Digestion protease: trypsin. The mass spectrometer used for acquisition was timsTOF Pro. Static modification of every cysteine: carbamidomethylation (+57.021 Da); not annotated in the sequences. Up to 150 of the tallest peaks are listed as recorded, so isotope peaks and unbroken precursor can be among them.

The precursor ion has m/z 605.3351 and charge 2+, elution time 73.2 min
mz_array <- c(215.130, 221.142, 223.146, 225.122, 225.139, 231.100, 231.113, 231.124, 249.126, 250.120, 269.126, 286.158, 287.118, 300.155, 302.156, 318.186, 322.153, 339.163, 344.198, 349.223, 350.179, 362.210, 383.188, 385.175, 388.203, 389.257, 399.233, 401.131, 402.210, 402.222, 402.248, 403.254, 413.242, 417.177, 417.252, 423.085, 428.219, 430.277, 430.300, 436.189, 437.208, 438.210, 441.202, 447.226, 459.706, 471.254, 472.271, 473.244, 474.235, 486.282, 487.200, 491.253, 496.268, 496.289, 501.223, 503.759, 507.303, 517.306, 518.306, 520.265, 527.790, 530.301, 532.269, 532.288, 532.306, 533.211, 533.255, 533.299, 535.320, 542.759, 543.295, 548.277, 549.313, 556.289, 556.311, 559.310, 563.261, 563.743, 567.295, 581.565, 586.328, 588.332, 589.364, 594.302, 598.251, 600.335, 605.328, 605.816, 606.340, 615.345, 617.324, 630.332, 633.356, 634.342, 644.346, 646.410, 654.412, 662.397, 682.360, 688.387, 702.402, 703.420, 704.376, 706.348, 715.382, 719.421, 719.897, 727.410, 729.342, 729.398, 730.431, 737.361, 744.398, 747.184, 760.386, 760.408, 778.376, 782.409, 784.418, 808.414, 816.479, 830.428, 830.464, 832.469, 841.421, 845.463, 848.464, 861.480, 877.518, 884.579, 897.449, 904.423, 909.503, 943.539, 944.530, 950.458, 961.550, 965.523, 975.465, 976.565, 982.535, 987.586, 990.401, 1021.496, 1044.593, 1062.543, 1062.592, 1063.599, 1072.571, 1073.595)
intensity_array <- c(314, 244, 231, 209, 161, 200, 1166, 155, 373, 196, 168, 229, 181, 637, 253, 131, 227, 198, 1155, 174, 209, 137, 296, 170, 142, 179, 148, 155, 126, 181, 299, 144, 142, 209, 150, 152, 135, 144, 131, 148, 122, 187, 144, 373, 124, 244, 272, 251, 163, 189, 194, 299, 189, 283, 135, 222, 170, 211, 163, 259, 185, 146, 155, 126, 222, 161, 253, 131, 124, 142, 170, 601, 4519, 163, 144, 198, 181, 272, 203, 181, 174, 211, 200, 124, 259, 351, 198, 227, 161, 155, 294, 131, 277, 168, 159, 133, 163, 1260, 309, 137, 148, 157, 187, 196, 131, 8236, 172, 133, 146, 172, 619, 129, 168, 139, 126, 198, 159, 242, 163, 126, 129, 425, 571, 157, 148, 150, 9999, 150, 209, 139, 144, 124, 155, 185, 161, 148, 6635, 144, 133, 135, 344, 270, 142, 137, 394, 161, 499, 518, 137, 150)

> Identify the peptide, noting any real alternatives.
FTLEGIFVQR, 99%

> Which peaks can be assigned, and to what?
231.113  b(2)-H2O
249.126  b(2)
300.155  int(LEG)
344.198  b(3)-H2O
362.210  b(3)
402.248  y(3)
403.254  y(3) iso1
413.242  int(LEGI)
417.252  int(GIFV)
447.226  int(EGIF)
472.271  y(8)-H2O^2+
473.244  b(4)-H2O
491.253  b(4)
532.288  y(4)-NH3
548.277  b(5)
549.313  y(4)
662.397  y(5)
702.402  y(6)-NH3
719.421  y(6)
808.414  b(7)
830.464  y(7)-H2O
848.464  y(7)
943.539  y(8)-H2O
944.530  y(8)-NH3
961.550  y(8)
1044.593  y(9)-H2O
1062.592  y(9)
1063.599  y(9) iso1

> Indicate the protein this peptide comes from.
Uncharacterized protein (EDS130_LOCUS35246, A0A816BAJ5, Adineta ricciae), residues 180 to 189; the same sequence is also encoded elsewhere (other genes: 1).

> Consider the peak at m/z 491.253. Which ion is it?
The peak at m/z 491.253 comes from b(4), that is, the first 4 residues (FTLE), charge 1+.

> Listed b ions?
b2, b3, b4, b5 and b7.